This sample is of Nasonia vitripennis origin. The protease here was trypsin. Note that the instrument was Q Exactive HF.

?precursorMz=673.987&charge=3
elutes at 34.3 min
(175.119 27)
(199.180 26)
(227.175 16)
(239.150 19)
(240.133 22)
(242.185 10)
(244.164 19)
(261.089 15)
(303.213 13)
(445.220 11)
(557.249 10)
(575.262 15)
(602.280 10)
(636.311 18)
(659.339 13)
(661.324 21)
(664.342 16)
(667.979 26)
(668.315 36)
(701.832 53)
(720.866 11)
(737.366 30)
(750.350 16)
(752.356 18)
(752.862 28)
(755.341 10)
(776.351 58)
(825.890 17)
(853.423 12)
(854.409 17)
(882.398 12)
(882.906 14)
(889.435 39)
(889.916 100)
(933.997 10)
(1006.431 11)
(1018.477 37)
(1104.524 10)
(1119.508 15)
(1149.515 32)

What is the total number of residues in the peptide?
Peptide length = 17 residues.

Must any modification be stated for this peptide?
No, nothing to report.

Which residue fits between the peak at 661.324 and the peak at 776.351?
The difference is 115.027, which corresponds to aspartate (D), residue mass 115.027.

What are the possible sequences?
QKMETPGVMEIDNDEKR
How sure: confident
Other candidates: -

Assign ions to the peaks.
175.119 (y1), 239.150 (b2-18), 240.133 (b2-17), 261.089 (internal ME), 303.213 (y2), 445.220 (y7^2), 575.262 (y9^2), 661.324 (y5), 667.979 (precursor-18^3), 668.315 (precursor-17^3), 701.832 (y12^2), 752.356 (y13^2), 752.862 (y13^2 isotope), 755.341 (b7-17), 776.351 (y6), 853.423 (b8-18), 854.409 (b8-17), 882.398 (y15^2), 882.906 (y15^2 isotope), 889.435 (y7), 1018.477 (y8), 1149.515 (y9)